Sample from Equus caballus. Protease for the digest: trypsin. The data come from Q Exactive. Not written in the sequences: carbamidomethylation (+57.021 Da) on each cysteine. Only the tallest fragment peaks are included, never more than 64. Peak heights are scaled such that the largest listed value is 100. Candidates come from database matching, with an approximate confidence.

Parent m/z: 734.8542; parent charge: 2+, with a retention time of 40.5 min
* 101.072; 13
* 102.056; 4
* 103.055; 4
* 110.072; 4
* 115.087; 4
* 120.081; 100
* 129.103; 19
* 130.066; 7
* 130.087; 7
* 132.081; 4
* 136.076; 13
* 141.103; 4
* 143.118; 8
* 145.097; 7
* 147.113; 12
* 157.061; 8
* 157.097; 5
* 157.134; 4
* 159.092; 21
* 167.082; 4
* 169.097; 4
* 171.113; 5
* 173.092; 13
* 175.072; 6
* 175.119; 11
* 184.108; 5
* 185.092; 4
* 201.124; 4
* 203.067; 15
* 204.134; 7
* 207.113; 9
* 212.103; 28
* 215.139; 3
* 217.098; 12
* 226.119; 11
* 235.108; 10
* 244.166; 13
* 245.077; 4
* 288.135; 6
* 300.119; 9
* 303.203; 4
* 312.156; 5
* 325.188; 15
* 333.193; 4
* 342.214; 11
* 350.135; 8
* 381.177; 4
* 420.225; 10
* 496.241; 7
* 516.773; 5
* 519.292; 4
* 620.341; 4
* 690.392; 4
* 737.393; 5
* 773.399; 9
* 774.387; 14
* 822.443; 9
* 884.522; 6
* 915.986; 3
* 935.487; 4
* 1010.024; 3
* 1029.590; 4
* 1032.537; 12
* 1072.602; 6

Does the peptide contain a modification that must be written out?
Modifications to report: none.

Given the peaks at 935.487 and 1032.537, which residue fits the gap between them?
That is a gap of 97.050, so it matches proline (P) (residue mass 97.053).

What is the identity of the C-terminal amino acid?
Lysine [K].

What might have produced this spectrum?
SDFSPSDLTVSWK (confident)

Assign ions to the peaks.
F immonium = 120.081 | y1-H2O = 129.103 | y1-NH3 = 130.087 | y1 = 147.113 | W immonium = 159.092 | a2 = 175.072 | b2 = 203.067 | int. PSD = 300.119 | y2 = 333.193 | b3 = 350.135 | y3 = 420.225 | y9 2+ = 516.773 | y4 = 519.292 | y5 = 620.341 | y8 = 935.487 | y9 = 1032.537

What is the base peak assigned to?
The peak at m/z 120.081 is the ion F immonium, which here means the immonium ion of phenylalanine.

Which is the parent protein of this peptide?
Ig-like domain-containing protein (A0A3Q2I744), residues 103 to 115 (not unique: other genes encoding it, 3).

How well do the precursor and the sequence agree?
Since the calculated m/z is 734.8514, the error works out to +3.9 ppm.

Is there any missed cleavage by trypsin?
None present.